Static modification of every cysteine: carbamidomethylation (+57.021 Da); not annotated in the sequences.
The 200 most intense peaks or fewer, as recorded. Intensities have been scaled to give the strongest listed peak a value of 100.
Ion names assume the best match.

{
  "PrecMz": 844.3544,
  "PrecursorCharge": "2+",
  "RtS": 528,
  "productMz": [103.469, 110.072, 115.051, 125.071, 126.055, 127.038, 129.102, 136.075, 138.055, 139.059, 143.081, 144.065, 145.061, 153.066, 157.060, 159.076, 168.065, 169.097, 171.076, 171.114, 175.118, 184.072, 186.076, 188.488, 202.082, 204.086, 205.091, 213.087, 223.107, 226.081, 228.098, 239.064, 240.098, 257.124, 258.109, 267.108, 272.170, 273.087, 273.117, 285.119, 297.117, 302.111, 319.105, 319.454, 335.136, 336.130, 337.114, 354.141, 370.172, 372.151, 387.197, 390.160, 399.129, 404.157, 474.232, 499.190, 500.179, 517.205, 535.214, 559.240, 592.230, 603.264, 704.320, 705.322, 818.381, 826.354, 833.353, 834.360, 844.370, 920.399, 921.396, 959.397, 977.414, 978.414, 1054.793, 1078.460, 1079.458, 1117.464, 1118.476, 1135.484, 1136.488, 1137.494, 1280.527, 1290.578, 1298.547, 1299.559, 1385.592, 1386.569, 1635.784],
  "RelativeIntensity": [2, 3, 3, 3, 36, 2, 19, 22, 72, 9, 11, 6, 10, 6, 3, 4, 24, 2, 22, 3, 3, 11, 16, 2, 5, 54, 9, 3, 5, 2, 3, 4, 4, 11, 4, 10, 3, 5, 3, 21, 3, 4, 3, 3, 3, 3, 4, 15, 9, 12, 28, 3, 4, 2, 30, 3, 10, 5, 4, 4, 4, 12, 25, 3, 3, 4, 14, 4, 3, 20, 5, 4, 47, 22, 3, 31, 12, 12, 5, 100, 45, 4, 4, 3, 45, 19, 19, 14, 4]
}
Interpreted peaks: y(11) (1135.484) | y(9) (977.414) | y(11) isotope (1136.488) | y(12) (1298.547) | y(10) (1078.460) | y(4) (474.232) | y(3) (387.197) | y(6) (704.320) | y(9) isotope (978.414) | immonium Y (136.075) | b(4)-H2O (285.119) | y(8) (920.399) | y(13) (1385.592) | y(12) isotope (1299.559) | y(7) (833.353) | b(5)-H2O (372.151) | y(5) (603.264) | y(11)-H2O (1117.464) | y(10) isotope (1079.458) | b(3)-H2O (184.072) | GS internal (145.061) | y(3)-NH3 (370.172) | b(3) (202.082) | y(8) isotope (921.396) | y(11)-H2O isotope (1118.476) | y(7) isotope (834.360) | GT internal (159.076) | y(11)-H2O 2+ (559.240) | b(6)-H2O (535.214) | y(9)-H2O (959.397) | y(12)-H2O (1280.527) | y(11) 2nd isotope (1137.494) | b(7)-H2O (592.230) | b(5) (390.160) | y(6) isotope (705.322) | b(2) (115.051) | y(2)-NH3 (273.117)
ID: GGSTSYGTGSETESPRN(+0.98) (99%)
Elemental formula: C66H102N20O32; Calculated monoisotopic mass: 1686.6969 Da; Mass error: -1.6 ppm; Matched intensity: 58%

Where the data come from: Taxon: Homo sapiens. The sample: run type: fraction series; material: post-mortem brain tissue; clinical group: dementia; fraction: ERLIC fraction 11. Peptide fragmentation: HCD.